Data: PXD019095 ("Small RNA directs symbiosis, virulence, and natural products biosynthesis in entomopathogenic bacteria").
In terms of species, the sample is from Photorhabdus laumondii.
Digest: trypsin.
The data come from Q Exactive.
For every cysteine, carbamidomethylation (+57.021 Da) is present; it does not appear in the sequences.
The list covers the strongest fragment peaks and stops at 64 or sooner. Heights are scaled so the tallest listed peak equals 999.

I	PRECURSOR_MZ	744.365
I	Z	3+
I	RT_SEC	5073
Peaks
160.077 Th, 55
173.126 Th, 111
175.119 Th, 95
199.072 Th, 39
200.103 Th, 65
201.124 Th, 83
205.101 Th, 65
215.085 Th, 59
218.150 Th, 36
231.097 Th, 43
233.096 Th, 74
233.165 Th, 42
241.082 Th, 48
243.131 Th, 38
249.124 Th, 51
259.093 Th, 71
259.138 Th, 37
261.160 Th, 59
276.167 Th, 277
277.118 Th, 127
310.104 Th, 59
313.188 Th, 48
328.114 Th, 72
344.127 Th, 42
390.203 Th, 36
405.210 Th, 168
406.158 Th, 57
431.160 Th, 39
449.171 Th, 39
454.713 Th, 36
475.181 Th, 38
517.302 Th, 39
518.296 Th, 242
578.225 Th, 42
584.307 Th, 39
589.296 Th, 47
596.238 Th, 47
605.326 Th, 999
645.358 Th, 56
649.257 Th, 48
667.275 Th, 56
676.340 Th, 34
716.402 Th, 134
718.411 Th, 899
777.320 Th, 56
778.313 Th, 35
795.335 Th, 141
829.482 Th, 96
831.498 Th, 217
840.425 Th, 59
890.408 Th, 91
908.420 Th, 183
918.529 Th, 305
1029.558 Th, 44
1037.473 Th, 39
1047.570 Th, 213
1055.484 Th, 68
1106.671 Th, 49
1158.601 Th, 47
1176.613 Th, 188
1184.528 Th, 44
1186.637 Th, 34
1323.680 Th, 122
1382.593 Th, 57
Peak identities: {"y1": 175.119, "y2": 276.167, "y3": 405.210, "y4": 518.296, "y5": 605.326, "y6": 718.411, "y7": 831.498, "y8": 918.529, "y9": 1047.570, "y10": 1176.613, "y11": 1323.680, "b2": 233.096, "b4": 449.171, "b5": 596.238, "b6": 667.275, "b7": 795.335, "b8": 908.420, "b9": 1055.484, "b10": 1184.528, "y2-17": 259.138, "y9-18": 1029.558, "y10-18": 1158.601, "b2-18": 215.085, "b3-18": 344.127, "b4-18": 431.160, "b5-18": 578.225, "b7-18": 777.320, "b7-17": 778.313, "b8-18": 890.408, "b9-18": 1037.473, "b12-18": 1382.593, "a2": 205.101, "internal SL-28": 173.126, "internal AQ": 200.103, "internal SL": 201.124, "internal TE": 231.097, "internal LF-28": 233.165, "internal EE-18": 241.082, "internal IE": 243.131, "internal FE-28": 249.124, "internal EE": 259.093, "internal LF": 261.160, "internal FE": 277.118, "internal AQL": 313.188, "internal LFE": 390.203, "internal FEE": 406.158}
Peptide call: MTESFAQLFEESLLSIETR
Est. probability: 90%
Molecular formula: C98H155N23O34S
Backbone bonds with an ion: 16 of 18
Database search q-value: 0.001
From protein: 30S ribosomal protein S1 (rpsA, A0A6L9JGS6)
Species: Photorhabdus laumondii
Neutral mass: 2230.073 Da
Order taken from the database: M1-T2, E3-S4